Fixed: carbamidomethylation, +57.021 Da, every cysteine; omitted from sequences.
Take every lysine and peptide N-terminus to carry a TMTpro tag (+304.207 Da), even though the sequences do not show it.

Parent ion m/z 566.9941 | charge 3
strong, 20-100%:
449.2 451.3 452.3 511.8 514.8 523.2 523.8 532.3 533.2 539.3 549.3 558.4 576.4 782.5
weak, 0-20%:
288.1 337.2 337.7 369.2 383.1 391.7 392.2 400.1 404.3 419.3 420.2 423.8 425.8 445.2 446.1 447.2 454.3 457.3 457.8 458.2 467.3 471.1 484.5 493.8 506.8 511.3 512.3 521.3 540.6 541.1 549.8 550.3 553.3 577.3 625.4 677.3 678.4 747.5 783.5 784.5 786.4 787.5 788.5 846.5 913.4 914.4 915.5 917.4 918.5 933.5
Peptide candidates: {"AAEPIMPLHIFR": "highly likely, 90%"}
Mods: only the fixed ones
Share of listed intensity explained: 18%
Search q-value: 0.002
Precursor neutral mass: 1697.960 Da
Order taken from the database: A1-E3, P4-I5, P7-R12
What each peak is:
- 782.5: y6
- 392.2: y6^2+
- 913.4: y7
- 457.3: y7^2+
- 576.4: b3
- 786.4: b5
- 917.4: b6
- 558.4: b3-18
- 419.3: a2
- 577.3: b3 isotope
- 787.5: b5 isotope

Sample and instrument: The sample derives from Streptomyces formicae. Sample conditions: material: whole-cell biomass; medium: SFM agar; time: 5 days growth. Proteins were subjected to digestion with trypsin. Instrument used: Orbitrap Eclipse. Fragmentation used: CID. Fragment m/z values are accurate only to about 0.5.